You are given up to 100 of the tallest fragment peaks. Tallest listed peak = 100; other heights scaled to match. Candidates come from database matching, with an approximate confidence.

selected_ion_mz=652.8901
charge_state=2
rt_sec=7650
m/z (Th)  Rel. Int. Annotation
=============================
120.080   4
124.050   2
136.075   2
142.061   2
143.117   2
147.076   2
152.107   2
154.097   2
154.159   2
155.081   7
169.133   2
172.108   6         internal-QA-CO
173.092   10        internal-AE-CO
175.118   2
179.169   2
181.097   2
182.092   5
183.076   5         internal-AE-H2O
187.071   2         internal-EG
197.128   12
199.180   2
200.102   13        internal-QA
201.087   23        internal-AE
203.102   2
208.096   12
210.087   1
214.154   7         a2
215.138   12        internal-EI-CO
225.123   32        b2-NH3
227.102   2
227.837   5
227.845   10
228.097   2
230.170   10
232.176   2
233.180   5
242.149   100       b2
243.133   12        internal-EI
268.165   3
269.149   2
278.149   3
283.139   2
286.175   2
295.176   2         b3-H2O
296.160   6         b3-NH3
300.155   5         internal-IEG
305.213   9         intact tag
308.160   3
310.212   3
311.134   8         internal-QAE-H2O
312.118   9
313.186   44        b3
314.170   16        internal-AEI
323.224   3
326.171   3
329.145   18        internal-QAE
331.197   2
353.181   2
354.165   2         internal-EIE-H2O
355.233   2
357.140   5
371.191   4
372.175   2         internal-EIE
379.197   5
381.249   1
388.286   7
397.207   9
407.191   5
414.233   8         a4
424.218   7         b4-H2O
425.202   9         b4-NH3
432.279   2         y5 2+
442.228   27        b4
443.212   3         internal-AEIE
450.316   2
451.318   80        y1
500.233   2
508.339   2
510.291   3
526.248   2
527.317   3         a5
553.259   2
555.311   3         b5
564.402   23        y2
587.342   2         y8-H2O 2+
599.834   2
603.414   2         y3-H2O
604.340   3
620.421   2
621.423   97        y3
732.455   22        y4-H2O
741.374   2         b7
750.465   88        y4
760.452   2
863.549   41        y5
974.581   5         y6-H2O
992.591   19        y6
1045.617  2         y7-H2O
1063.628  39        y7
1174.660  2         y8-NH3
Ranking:
1) LQAEIEGLK[TMTpro] | 99%
PTMs: a TMTpro tag on K9; Monoisotopic mass: 1303.7672 Da; Error: -1.2 ppm; Explained intensity: 80%; Protein: Keratin, type II cytoskeletal 8 (KRT8, P05787); Residues: 317-325; Order not shown by the fragments: L1-Q2

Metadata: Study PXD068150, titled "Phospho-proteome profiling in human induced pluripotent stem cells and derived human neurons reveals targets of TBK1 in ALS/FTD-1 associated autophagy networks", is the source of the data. Species: Homo sapiens. The digestion used trypsin. Precursor fragmentation: HCD.